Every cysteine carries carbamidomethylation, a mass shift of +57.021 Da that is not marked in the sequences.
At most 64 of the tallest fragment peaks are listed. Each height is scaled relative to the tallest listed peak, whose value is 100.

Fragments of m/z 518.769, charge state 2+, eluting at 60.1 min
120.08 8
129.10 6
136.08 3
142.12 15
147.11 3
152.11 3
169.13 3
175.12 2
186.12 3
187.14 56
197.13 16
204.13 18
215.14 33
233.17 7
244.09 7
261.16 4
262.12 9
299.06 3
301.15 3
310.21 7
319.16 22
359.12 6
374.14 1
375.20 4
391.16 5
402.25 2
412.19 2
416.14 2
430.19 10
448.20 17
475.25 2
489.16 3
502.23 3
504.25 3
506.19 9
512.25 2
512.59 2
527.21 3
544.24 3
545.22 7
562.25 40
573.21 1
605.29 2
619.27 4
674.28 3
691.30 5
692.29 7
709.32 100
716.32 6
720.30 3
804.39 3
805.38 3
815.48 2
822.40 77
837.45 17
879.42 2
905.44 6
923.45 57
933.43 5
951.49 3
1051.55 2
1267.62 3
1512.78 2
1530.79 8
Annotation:
147.11 → y1
204.13 → y2
319.16 → y3
448.20 → y4
562.25 → y5
709.32 → y6
822.40 → y7
923.45 → y8
215.14 → b2
129.10 → y1-H2O
186.12 → y2-H2O
301.15 → y3-H2O
430.19 → y4-H2O
544.24 → y5-H2O
545.22 → y5-NH3
691.30 → y6-H2O
692.29 → y6-NH3
804.39 → y7-H2O
805.38 → y7-NH3
905.44 → y8-H2O
197.13 → b2-H2O
310.21 → b3-H2O
187.14 → a2
233.17 → IF-CO internal
244.09 → NE internal
261.16 → IF internal
262.12 → FN internal
359.12 → NED internal
375.20 → IFN internal
391.16 → FNE internal
416.14 → NEDG internal
504.25 → IFNE internal
506.19 → FNED internal
120.08 → imm(F)
Top candidate: ITIFNEDGK
Match confidence: 0.99
Mods: none
Molecular formula: C46H73N11O16
Calculated mass: 1035.5237 Da
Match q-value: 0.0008
Protein match: cAMP-dependent protein kinase type II regulatory subunit (g.43130, A0A1B6ENV6)
Neutral mass: 1035.523 Da
Order not shown by the fragments: none

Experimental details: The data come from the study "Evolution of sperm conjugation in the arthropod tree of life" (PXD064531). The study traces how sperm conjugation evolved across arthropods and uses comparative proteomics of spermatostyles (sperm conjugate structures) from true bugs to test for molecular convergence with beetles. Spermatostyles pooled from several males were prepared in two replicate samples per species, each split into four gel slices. Recorded for this sample: organism: Cuerna striata; material: spermatostyles (pooled from several males); extract: SDS-PAGE gel slice, in-gel tryptic digest; fraction: gel slice 3. Enzymatic digestion was performed using trypsin. The mass spectrometer used for acquisition was Orbitrap Fusion Lumos.